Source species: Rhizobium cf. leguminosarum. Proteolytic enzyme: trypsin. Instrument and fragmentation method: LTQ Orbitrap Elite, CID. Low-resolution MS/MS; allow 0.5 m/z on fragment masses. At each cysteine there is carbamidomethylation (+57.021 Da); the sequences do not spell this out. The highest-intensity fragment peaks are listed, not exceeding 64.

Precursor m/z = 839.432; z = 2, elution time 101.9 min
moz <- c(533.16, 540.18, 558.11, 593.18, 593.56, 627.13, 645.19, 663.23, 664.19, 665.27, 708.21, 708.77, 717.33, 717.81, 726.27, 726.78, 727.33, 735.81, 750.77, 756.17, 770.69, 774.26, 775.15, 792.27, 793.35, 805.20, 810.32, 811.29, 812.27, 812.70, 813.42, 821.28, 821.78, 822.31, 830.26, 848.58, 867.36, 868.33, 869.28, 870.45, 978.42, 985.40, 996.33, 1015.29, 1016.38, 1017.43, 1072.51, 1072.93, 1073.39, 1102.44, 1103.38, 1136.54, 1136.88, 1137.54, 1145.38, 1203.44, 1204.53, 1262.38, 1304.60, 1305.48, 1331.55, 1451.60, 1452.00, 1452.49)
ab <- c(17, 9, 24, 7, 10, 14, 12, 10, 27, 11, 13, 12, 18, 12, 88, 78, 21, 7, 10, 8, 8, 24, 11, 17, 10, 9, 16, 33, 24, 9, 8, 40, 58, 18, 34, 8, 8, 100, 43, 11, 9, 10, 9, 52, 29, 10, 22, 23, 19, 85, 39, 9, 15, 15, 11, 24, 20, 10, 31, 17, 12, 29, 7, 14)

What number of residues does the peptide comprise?
Number of residues: 15.

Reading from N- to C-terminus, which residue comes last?
K, that is, lysine.

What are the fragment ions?
- y5, 533.16
- y6 +M, 664.19
- y7 +F, 811.29
- y8 +G, 868.33
- y9 +F, 1015.29
- y10 +S, 1102.44
- y11 +T, 1203.44
- y12 +T, 1304.60
- y13 +F, 1451.60
- y13(2+), 726.27
- b6, 663.23
- b7 +F, 810.32
- b8 +G, 867.36
- b10 +FM, 1145.38
- b12 +DA, 1331.55
- y11-H2O(2+), 593.18
- b6-H2O, 645.19
- b7-H2O, 792.27
- b9-H2O, 996.33
- parent-H2O(2+), 830.26
- y6+i, 665.27
- b7-H2O+i, 793.35
- y8+i, 869.28
- y9+i, 1016.38
- y10+i, 1103.38
- y11+i, 1204.53
- y12+i, 1305.48

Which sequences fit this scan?
* LIFTTSFGFMDATVK | almost certain

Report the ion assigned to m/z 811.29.
m/z 811.29, ion y7, the last 7 residues (FMDATVK), charge 1+.